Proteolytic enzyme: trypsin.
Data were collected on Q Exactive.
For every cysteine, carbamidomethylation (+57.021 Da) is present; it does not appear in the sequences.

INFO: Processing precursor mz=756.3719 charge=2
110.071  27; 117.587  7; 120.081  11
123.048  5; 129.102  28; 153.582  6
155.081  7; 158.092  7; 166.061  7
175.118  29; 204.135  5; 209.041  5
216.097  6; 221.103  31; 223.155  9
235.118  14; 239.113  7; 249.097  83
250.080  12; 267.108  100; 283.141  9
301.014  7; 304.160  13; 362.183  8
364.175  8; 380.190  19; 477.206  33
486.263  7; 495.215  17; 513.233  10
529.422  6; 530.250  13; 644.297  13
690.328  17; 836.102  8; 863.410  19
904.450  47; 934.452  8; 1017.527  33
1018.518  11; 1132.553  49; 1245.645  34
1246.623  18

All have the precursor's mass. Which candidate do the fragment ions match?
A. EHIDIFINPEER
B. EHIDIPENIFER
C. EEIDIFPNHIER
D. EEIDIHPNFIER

Pick A, EHIDIFINPEER. In terms of matched b and y ions, the counts are 11 for A, 9 for B, 2 for C and 2 for D.

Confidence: 99%
Fragment ions: y1+ at 175.118, y2+ at 304.160, y4+ at 530.250, y5+ at 644.297, y7+ at 904.450, y8+ at 1017.527, y9+ at 1132.553, y10+ at 1245.645, b2+ at 267.108, b3+ at 380.190, b4+ at 495.215, y1-NH3+ at 158.092, y4-NH3+ at 513.233, b2-H2O+ at 249.097, b3-H2O+ at 362.183, b4-H2O+ at 477.206, a2+ at 239.113, H immonium at 110.071, F immonium at 120.081